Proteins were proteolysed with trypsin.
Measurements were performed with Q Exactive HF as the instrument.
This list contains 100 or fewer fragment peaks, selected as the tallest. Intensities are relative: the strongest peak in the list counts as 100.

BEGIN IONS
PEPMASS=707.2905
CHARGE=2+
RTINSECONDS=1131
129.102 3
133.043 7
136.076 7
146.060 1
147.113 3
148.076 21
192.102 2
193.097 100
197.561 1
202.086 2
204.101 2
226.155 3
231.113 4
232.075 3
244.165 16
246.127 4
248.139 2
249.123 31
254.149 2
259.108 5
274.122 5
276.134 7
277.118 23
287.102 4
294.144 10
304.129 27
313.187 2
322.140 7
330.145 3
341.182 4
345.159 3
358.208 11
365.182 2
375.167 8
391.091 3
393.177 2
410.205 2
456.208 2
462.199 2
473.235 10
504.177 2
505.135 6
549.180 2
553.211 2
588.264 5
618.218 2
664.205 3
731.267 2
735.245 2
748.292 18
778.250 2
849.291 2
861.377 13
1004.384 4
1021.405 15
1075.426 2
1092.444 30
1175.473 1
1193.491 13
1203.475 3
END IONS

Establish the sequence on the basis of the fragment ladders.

Neutral mass 1412.566 Da (precursor m/z 707.2905, 2+).

y series, read from the C-terminus, starting from water plus a proton (19.018):
y1 147.113: +128.095 = K
y2 244.165: +97.052 = P
y3 358.208: +114.043 = N
y4 473.235: +115.027 = D
y5 588.264: +115.029 = D
y6 748.292: +160.028 = C(+57.02)
y7 861.377: +113.085 = L/I
y8 1021.405: +160.028 = C(+57.02)
y9 1092.444: +71.039 = A
y10 1193.491: +101.047 = T
MH+ - last y ion: 220.08 = Y with the terminal +57.02

We read the b series from the N-terminus, starting from a proton (1.007):
b ion 322.140: +321.133 = a gap (residues unknown)
b ion 393.177: +71.037 = A
b ion 553.211: +160.034 = C(+57.02)

The peptide comes out as [+57.0215]-YTAC[+57.0215]LC[+57.0215]DDNPK, calculated mass 1412.570 Da. Caveat: nothing in these steps tells L from I.

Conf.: 0.85
What each peak is: 147.113 -> y1; 244.165 -> y2; 358.208 -> y3; 473.235 -> y4; 588.264 -> y5; 748.292 -> y6; 861.377 -> y7; 1021.405 -> y8; 1092.444 -> y9; 1193.491 -> y10; 322.140 -> b2; 393.177 -> b3; 553.211 -> b4; 129.102 -> y1-18; 226.155 -> y2-18; 341.182 -> y3-17; 456.208 -> y4-17; 731.267 -> y6-17; 1004.384 -> y8-17; 1075.426 -> y9-17; 1175.473 -> y10-18; 304.129 -> b2-18; 375.167 -> b3-18; 193.097 -> a1; 294.144 -> a2; 365.182 -> a3; 232.075 -> int. AC[+57.0215]; 246.127 -> int. C[+57.0215]L-28; 274.122 -> int. C[+57.0215]L; 345.159 -> int. AC[+57.0215]L; 391.091 -> int. C[+57.0215]DD; 504.177 -> int. LC[+57.0215]DD; 505.135 -> int. C[+57.0215]DDN; 549.180 -> int. C[+57.0215]LC[+57.0215]D; 133.043 -> C(cam) immonium; 136.076 -> Y immonium